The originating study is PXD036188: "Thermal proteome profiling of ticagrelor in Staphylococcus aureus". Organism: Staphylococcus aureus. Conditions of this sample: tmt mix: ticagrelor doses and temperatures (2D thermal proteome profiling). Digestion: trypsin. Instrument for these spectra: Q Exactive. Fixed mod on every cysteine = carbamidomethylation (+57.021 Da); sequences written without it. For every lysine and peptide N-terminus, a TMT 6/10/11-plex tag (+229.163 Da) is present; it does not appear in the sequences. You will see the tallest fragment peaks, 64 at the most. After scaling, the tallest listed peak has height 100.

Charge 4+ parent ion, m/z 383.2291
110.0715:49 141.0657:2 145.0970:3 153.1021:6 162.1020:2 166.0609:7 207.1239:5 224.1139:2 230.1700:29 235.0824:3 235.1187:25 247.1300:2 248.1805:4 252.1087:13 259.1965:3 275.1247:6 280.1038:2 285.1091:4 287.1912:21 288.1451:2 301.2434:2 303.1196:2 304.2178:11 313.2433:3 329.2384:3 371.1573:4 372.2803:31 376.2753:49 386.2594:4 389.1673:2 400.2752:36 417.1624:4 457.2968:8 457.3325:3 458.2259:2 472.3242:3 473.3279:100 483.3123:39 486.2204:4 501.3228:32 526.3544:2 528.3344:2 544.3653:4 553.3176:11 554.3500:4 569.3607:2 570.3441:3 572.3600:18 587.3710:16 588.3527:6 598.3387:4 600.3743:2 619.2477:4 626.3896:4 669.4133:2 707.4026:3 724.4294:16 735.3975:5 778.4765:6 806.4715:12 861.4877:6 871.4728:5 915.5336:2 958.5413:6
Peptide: GITAPHHNPK (firm, 99%)
Modifications: only the fixed ones
Formula: C63[13C]8H114N18[15N]2O17
Precursor error: -0.5 ppm
Bond coverage: 9 of 9
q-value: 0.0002
Peaks accounted for: immonium H = 110.0715; internal-PH-CO = 207.1239; internal-HN-CO = 224.1139; intact tag = 230.1700; internal-PH = 235.1187; internal-HH-CO = 247.1300; internal-HN = 252.1087; a1 = 259.1965; internal-HH = 275.1247; b1 = 287.1912; a2 = 372.2803; y1 = 376.2753; internal-HHN = 389.1673; b2 = 400.2752; y2 = 473.3279; b3-H2O = 483.3123; internal-PHHN = 486.2204; b3 = 501.3228; a4 = 544.3653; b4-H2O = 554.3500; y3-H2O = 569.3607; y3-NH3 = 570.3441; b4 = 572.3600; y3 = 587.3710; b5 = 669.4133; y4-NH3 = 707.4026; y4 = 724.4294; a6 = 778.4765; b6 = 806.4715; y5 = 861.4877; y6 = 958.5413